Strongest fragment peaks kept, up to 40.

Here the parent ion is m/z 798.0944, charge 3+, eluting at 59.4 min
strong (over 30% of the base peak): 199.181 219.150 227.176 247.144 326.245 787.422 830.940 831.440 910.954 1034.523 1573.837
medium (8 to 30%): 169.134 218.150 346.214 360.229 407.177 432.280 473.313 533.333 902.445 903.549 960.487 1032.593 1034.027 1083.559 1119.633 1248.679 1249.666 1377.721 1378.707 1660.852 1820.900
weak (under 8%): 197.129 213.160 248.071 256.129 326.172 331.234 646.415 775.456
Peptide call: IIVFVC(cam)SPVEESEKELTTLAK
Match probability: 0.99
PTMs: carbamidomethylation on C6
Theoretical neutral mass: 2391.2607 Da
Precursor error: +0.3 ppm
Explained intensity: 97%
Bond coverage: 17 of 20
Protein: VWFA domain-containing protein (FUG_LOCUS257754, A0A2H3FTM6)
Neutral mass: 2391.261 Da
Order taken from the database: P8-V9, A20-K21
Labelled peaks: internal PV-CO 169.134; internal PV 197.129; a2 199.181; internal IV 213.160; y2 218.150; internal VF-CO 219.150; b2 227.176; internal VF 247.144; internal C(cam)S 248.071; internal PVE 326.172; b3 326.245; y3 331.234; internal VFV 346.214; internal IVF 360.229; internal FVC(cam) 407.177; y4 432.280; b4 473.313; y5 533.333; y6 646.415; y7 775.456; y14^2 787.422; y15^2 830.940; y15^2+i 831.440; y16-NH3^2 902.445; y8 903.549; y16^2 910.954; y17^2 960.487; y9 1032.593; y18^2 1034.027; y18^2+i 1034.523; y19^2 1083.559; y10 1119.633; y11 1248.679; y12 1377.721; y14 1573.837; y15 1660.852; y16 1820.900

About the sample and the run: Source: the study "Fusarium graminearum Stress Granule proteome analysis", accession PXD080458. Sample species: Fusarium graminearum. Sample details: extract: stress granule-enriched fraction. Peptides were produced with trypsin as the protease. The mass spectrometer used for acquisition was Q Exactive.